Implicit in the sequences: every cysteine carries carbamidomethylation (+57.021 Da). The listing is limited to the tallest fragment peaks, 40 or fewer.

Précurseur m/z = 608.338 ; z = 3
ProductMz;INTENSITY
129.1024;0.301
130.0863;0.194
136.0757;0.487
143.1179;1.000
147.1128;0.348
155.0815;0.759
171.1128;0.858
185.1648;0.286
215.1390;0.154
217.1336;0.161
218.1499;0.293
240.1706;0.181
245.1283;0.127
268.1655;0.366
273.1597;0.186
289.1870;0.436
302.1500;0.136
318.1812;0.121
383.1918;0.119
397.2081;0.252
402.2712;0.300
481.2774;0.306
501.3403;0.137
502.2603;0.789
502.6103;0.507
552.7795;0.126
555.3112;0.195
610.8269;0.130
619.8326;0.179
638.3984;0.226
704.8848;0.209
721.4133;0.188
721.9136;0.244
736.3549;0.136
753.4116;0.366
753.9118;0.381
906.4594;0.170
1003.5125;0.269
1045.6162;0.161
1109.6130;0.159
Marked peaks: y1+ at 147.1128, y2+ at 218.1499, y3+ at 289.1870, y4+ at 402.2712, y5+ at 501.3403, y6+ at 638.3984, y11+ at 1109.6130, y11++ at 555.3112, y12++ at 619.8326, y14++ at 704.8848, y15++ at 753.4116, y15+++ at 502.6103, b2+ at 171.1128, b3+ at 318.1812, y1-H2O+ at 129.1024, y1-NH3+ at 130.0863, y11-CH4SO+ at 1045.6162, y15-CH4SO++ at 721.4133, a2+ at 143.1179, internal PG at 155.0815, internal FP-CO at 217.1336, internal FP at 245.1283, internal PGI at 268.1655, internal FPG at 302.1500, internal PGIQ[Deamidated] at 397.2081, y15-CH4SO++ M+1 at 721.9136, y15++ M+1 at 753.9118
Top candidate: AVFPGIQ[Deamidated]GGPLM[Oxidation]HVIAAK - firm
Mods: deamidation on Q7 and oxidation on M12 | Chemical formula: C84H135N21O22S | Explained intensity: 72% | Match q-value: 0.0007 | Neutral mass: 1821.992 Da | Order taken from the database: A1-V2, G5-I6, G8-M12

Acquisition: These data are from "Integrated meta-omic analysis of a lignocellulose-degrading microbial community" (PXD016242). The sample: organism: SEM1b microbial consortium (Ruminiclostridium thermocellum, Coprothermobacter proteolyticus, Methanothermobacter thermautotrophicus and others); material: cells from culture; medium: spruce cellulose medium; time: 23 h. Digestion: trypsin. Acquisition: HCD on Q Exactive.